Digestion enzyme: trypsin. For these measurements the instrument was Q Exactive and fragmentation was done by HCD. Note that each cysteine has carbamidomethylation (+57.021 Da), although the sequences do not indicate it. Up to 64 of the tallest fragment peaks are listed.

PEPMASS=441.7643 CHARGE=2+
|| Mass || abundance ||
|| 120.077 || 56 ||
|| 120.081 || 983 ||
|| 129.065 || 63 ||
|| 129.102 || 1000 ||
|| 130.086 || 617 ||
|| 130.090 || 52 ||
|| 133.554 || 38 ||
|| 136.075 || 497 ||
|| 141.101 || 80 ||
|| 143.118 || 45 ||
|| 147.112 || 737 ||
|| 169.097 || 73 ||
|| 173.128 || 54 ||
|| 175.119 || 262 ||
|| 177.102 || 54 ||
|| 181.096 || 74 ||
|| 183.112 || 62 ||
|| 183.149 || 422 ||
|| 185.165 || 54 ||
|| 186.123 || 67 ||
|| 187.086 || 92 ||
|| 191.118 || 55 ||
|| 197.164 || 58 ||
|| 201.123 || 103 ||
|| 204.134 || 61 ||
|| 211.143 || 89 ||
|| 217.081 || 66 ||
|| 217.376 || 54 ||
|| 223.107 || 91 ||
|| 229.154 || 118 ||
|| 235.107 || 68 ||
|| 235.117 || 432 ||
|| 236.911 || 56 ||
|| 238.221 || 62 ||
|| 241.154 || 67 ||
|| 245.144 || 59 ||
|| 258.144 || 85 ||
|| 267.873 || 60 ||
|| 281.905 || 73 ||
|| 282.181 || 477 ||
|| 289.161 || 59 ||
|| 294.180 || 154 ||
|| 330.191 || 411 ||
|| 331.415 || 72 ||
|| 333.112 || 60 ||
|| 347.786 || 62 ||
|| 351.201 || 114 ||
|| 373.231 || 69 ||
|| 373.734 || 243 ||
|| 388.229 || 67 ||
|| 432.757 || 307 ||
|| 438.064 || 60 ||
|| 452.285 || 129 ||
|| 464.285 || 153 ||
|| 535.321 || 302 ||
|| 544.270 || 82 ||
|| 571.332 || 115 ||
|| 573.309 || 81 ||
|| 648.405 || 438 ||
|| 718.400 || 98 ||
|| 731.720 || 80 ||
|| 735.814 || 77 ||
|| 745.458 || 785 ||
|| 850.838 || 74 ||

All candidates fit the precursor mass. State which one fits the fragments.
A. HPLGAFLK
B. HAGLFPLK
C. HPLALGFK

It is C, HPLALGFK. b and y ions that find a matching peak: 6 for A, 3 for B and 9 for C.

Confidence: very high
Ions assigned: y1-H2O+ at 129.102 | immonium F at 120.081 | y7+ at 745.458 | y1+ at 147.112 | y1-NH3+ at 130.086 | int PLA at 282.181 | y6+ at 648.405 | b2+ at 235.117 | int PL-CO at 183.149 | b3-H2O+ at 330.191 | p-H2O++ at 432.757 | y5+ at 535.321 | y2+ at 294.180 | y4+ at 464.285 | int PLALG at 452.285 | b6-H2O+ at 571.332 | y3+ at 351.201 | b7-H2O+ at 718.400 | int PL at 211.143 | y7++ at 373.231